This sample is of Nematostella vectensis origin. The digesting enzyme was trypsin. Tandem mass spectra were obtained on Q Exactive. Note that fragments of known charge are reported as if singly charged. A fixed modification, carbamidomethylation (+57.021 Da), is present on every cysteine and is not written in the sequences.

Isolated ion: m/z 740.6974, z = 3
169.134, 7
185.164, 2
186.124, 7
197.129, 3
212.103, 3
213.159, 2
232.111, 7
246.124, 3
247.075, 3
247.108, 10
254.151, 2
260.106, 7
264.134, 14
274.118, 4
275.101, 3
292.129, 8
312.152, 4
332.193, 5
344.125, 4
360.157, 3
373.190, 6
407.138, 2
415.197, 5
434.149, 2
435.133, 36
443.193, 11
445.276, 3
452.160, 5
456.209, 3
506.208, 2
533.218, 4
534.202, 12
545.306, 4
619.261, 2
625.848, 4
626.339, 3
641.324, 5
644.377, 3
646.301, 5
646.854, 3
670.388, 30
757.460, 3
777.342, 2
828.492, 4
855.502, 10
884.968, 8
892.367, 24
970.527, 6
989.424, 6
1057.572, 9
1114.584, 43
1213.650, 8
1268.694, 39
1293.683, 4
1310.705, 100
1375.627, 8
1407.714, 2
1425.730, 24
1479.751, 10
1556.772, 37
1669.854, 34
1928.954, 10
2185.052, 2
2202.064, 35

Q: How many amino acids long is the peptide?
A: A total of 20 residues.

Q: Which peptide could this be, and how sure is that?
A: QYCVIMDPVGSDGKPQLGQK (confidence 99%)

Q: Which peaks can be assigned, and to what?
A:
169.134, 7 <internal PV-CO>
185.164, 2 <internal VI-CO>
186.124, 7 <internal GK>
197.129, 3 <internal PV>
212.103, 3 <none>
213.159, 2 <internal VI>
232.111, 7 <internal CV-CO>
246.124, 3 <none>
247.075, 3 <internal MD>
247.108, 10 <none>
254.151, 2 <internal PVG>
260.106, 7 <internal CV>
264.134, 14 <a(2)>
274.118, 4 <b(2)-H2O>
275.101, 3 <b(2)-NH3>
292.129, 8 <b(2)>
312.152, 4 <none>
332.193, 5 <y(3)>
344.125, 4 <internal MDP>
360.157, 3 <internal IMD>
373.190, 6 <internal CVI>
407.138, 2 <none>
415.197, 5 <none>
434.149, 2 <b(3)-H2O>
435.133, 36 <b(3)-NH3>
443.193, 11 <internal MDPV>
445.276, 3 <y(4)>
452.160, 5 <b(3)>
456.209, 3 <internal PVGSD>
506.208, 2 <none>
533.218, 4 <b(4)-H2O>
534.202, 12 <b(4)-NH3>
545.306, 4 <none>
619.261, 2 <none>
625.848, 4 <none>
626.339, 3 <none>
641.324, 5 <none>
644.377, 3 <none>
646.301, 5 <b(5)-H2O>
646.854, 3 <y(13)-H2O(2+)>
670.388, 30 <y(6)>
757.460, 3 <none>
777.342, 2 <b(6)-H2O>
828.492, 4 <none>
855.502, 10 <y(8)>
884.968, 8 <y(17)(2+)>
892.367, 24 <b(7)-H2O>
970.527, 6 <y(9)>
989.424, 6 <b(8)-H2O>
1057.572, 9 <y(10)>
1114.584, 43 <y(11)>
1213.650, 8 <y(12)>
1268.694, 39 <none>
1293.683, 4 <y(13)-NH3>
1310.705, 100 <y(13)>
1375.627, 8 <none>
1407.714, 2 <y(14)-H2O>
1425.730, 24 <y(14)>
1479.751, 10 <none>
1556.772, 37 <y(15)>
1669.854, 34 <y(16)>
1928.954, 10 <y(18)>
2185.052, 2 <none>
2202.064, 35 <none>

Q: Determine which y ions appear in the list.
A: y3, y4, y6, y8, y9, y10, y11, y12, y13, y14, y15, y16, y17 and y18.

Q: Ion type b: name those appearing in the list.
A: b2 and b3.

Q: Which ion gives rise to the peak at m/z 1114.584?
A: The peak at m/z 1114.584 is the ion y(11), which here means the last 11 residues (GSDGKPQLGQK), charge 1+.

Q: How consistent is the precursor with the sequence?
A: The expected m/z is 740.6978, making the error -0.5 ppm.